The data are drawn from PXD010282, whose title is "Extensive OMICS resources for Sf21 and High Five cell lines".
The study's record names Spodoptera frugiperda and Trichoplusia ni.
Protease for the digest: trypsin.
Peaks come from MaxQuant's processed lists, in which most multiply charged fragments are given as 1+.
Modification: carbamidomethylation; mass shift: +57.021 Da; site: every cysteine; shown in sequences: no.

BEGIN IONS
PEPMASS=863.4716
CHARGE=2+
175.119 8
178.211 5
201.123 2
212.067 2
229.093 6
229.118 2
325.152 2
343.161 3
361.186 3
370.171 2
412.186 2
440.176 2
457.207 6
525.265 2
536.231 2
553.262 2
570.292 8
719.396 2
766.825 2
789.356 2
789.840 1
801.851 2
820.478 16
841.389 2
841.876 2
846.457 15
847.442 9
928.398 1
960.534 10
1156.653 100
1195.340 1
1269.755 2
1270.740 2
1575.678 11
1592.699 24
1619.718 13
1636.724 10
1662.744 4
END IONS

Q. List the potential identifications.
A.
1) DLNNLPVIQCATIVR: secure

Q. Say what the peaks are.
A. y10 at 1156.653 | y8 at 960.534 | y7 at 847.442 | y1 at 175.119 | b5 at 570.292 | b4 at 457.207 | NN internal at 229.093 | b3 at 343.161 | b2 at 229.118 | b3-H2O at 325.152 | b5-NH3 at 553.262 | a2 at 201.123 | y11 at 1269.755 | y6 at 719.396 | b4-NH3 at 440.176

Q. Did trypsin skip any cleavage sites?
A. None present.

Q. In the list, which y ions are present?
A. y1, y6, y7, y8, y10 and y11.